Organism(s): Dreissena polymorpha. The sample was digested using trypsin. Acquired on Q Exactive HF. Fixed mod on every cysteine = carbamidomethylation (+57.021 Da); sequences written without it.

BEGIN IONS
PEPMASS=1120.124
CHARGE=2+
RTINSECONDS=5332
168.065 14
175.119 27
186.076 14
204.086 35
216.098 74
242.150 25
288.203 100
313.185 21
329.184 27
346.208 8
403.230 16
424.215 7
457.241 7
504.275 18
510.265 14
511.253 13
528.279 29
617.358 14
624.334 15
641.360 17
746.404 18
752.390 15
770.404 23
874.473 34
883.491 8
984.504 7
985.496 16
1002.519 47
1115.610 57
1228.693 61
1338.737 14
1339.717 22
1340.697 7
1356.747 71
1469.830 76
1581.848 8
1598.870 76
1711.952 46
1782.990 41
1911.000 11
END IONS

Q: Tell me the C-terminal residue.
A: That is arginine (R).

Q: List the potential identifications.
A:
1. SQLQALEIQLLQQELTDLR (99%)

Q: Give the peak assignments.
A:
| m/z | ion |
|---|---|
| 175.119 | y1 |
| 288.203 | y2 |
| 403.230 | y3 |
| 504.275 | y4 |
| 617.358 | y5 |
| 746.404 | y6 |
| 874.473 | y7 |
| 1002.519 | y8 |
| 1115.610 | y9 |
| 1228.693 | y10 |
| 1356.747 | y11 |
| 1469.830 | y12 |
| 1598.870 | y13 |
| 1711.952 | y14 |
| 1782.990 | y15 |
| 216.098 | b2 |
| 329.184 | b3 |
| 457.241 | b4 |
| 528.279 | b5 |
| 641.360 | b6 |
| 770.404 | b7 |
| 883.491 | b8 |
| 984.504 | y8-H2O |
| 985.496 | y8-NH3 |
| 1338.737 | y11-H2O |
| 1339.717 | y11-NH3 |
| 1581.848 | y13-NH3 |
| 510.265 | b5-H2O |
| 511.253 | b5-NH3 |
| 624.334 | b6-NH3 |
| 752.390 | b7-H2O |
| 242.150 | int QL |
| 313.185 | int LQA |

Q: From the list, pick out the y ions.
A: y1, y2, y3, y4, y5, y6, y7, y8, y9, y10, y11, y12, y13, y14 and y15.

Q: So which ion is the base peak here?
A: That peak, m/z 288.203, is y2: the last 2 residues (LR), charge 1+.